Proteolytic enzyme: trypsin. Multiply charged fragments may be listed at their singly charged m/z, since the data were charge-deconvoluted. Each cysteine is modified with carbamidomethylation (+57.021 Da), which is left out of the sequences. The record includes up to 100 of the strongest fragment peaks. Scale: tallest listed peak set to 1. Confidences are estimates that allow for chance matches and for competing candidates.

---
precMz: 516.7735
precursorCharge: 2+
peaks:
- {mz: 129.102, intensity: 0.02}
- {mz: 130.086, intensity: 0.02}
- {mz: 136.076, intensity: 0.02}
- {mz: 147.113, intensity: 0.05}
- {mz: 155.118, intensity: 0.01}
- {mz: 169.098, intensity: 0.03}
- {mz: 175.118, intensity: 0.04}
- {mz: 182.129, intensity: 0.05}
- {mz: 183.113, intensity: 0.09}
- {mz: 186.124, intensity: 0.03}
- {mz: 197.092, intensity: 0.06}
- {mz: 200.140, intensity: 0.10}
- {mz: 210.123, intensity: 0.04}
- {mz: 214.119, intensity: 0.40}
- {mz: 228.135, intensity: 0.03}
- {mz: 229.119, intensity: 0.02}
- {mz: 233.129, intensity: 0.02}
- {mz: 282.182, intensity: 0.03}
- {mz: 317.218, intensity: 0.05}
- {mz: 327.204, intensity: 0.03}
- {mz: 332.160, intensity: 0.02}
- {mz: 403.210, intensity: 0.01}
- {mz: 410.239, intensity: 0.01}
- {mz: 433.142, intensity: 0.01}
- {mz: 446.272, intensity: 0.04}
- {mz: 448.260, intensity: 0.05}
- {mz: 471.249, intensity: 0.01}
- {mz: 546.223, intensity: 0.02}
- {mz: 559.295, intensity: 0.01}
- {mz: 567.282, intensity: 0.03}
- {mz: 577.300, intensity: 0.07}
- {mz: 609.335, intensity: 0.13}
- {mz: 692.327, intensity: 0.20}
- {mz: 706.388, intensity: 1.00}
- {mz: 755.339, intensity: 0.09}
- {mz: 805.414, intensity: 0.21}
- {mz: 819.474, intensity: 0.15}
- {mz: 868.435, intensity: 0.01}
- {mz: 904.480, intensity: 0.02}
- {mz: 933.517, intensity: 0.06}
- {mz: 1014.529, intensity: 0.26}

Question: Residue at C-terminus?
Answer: The residue is lysine (K).

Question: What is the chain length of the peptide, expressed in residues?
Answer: Number of residues: 9.

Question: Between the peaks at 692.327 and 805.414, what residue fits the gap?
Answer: A gap of 113.087 fits leucine or isoleucine (L/I), residue mass 113.084.

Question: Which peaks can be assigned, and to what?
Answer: 147.113 y_1, 317.218 y_3, 448.260 y_4, 577.300 y_5, 692.327 y_6, 805.414 y_7, 403.210 y_7++, 904.480 y_8, 228.135 b_2, 129.102 y_1-H2O, 130.086 y_1-NH3, 559.295 y_5-H2O, 210.123 b_2-H2O, 567.282 b_5-H2O, 755.339 b_7-H2O, 868.435 b_8-H2O, 200.140 a_2, 433.142 internal DEMG

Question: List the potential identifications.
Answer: QVLDEMGIK
P(correct): 99%
Next best: -

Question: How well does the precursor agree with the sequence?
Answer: The calculated m/z comes out at 516.7733, for an error of +0.3 ppm.